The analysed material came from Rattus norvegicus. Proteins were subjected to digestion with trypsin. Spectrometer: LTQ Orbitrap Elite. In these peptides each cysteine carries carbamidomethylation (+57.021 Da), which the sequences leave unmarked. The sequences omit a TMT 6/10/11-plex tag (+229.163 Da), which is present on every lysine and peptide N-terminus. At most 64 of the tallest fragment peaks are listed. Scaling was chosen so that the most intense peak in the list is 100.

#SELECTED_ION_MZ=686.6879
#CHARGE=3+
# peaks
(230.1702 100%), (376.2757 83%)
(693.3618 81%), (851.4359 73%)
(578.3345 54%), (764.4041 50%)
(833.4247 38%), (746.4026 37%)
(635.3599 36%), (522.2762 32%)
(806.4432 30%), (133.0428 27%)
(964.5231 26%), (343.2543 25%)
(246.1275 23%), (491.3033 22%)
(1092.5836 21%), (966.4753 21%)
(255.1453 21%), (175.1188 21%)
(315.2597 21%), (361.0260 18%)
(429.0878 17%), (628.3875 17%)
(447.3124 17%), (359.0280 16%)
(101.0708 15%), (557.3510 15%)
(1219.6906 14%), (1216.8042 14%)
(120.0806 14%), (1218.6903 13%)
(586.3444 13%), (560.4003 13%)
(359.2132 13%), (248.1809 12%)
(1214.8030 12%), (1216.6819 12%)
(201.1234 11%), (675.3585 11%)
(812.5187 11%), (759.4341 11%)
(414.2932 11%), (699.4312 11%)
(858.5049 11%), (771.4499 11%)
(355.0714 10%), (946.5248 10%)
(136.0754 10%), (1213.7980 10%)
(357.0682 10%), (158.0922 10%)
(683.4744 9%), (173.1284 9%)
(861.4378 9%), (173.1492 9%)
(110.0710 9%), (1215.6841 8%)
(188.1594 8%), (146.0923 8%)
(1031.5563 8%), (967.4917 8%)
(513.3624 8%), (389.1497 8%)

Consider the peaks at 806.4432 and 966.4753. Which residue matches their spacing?
Taking the difference yields 160.0321, in agreement with cysteine (C) with carbamidomethylation, residue mass 160.0306.

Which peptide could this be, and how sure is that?
EYLESLQCLDSDK [high]

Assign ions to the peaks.
376.2757 -> y(1) +K, 491.3033 -> y(2) +D, 578.3345 -> y(3) +S, 693.3618 -> y(4) +D, 806.4432 -> y(5) +L, 966.4753 -> y(6) +C, 359.2132 -> b(1) +E, 522.2762 -> b(2) +Y, 635.3599 -> b(3) +L, 764.4041 -> b(4) +E, 851.4359 -> b(5) +S, 964.5231 -> b(6) +L, 1092.5836 -> b(7) +Q, 833.4247 -> b(5)-H2O, 173.1284 -> int SL-CO, 201.1234 -> int SL, 389.1497 -> int CLD, 101.0708 -> Q immonium, 133.0428 -> C(cam) immonium, 136.0754 -> Y immonium, 230.1702 -> whole tag

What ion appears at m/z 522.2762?
The ion b(2) accounts for m/z 522.2762: the first 2 residues (EY), charge 1+.

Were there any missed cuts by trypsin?
No.

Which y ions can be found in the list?
y1, y2, y3, y4, y5 and y6.

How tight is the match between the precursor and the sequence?
Taking 686.6870 as the calculated m/z, the error equals +1.3 ppm.